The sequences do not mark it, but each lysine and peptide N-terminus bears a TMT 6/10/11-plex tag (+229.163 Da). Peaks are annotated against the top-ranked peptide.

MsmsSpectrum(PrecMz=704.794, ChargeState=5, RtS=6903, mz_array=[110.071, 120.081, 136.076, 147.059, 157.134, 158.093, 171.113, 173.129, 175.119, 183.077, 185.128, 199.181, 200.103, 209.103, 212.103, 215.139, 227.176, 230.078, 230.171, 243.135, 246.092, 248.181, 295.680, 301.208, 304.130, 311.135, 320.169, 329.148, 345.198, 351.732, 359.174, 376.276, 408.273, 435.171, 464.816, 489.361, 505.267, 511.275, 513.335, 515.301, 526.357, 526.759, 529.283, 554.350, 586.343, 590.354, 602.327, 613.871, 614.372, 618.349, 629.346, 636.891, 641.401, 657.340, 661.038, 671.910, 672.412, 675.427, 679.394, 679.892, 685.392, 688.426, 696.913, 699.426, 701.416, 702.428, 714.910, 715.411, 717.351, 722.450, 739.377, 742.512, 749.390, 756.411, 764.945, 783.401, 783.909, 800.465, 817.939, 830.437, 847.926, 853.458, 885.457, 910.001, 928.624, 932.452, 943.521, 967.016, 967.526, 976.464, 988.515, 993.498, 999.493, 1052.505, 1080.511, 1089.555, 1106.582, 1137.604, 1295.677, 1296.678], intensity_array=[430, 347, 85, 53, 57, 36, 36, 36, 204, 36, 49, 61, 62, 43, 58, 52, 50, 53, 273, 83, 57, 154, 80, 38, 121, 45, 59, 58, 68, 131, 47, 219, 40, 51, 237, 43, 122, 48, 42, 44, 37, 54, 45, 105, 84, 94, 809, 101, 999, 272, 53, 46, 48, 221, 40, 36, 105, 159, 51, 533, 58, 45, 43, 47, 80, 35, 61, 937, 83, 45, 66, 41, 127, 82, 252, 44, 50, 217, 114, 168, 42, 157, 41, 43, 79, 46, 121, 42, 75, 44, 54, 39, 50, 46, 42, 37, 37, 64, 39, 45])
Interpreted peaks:
y1 +R	175.119
y6	602.327
y7 +D	717.351
y8 +I	830.437
y9 +I	943.521
y11 +GH	1137.604
y13 +GT	1295.677
y16^2 +AQA	783.401
y17^2 +E	847.926
b2^2 +KD	351.732
b3^2 +L	408.273
b4 +L	928.624
b4^2	464.816
b7^2 +PSD	614.372
b8^2 +M	679.892
b9^2 +A	715.411
b10^2 +V	764.945
b11^2 +A	800.465
y1-NH3	158.093
y15-NH3^2	739.377
internal AL-CO	157.134
internal AV	171.113
internal AL	185.128
internal LL-CO	199.181
internal AQ	200.103
internal LE-CO	215.139
internal LL	227.176
internal LE	243.135
internal EAQ-H2O	311.135
internal EAQ	329.148
imm(H)	110.071
intact tag	230.171
y16^2 iso1	783.909
y13 iso1	1296.678
Peptide call: KDLLPSDMAVALLEAQAGTGHIIDPATSAR
Confidence: high, 95%
PTMs: only the fixed ones
Molecular formula: C148[13C]8H261N39[15N]2O48S
Theoretical neutral mass: 3518.9172 Da
Bond coverage: 17 of 29
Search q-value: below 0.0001
From protein: Plectin (PLEC, Q15149)
Location: 3183-3212
Organism: Homo sapiens
Precursor neutral mass: 3518.934 Da
Order not shown by the fragments: K1-D2, P5-D7, A15-A17, G18-T19, G20-H21, P25-A29

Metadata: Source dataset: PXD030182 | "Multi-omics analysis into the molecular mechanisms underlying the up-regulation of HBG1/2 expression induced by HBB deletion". The origin of the sample is Homo sapiens. Sample conditions: strain: HUDEP2; material: cells; mixed conditions: wild type and HBB knockout. Digestion was done with trypsin. Data were collected with HCD fragmentation on LTQ Orbitrap.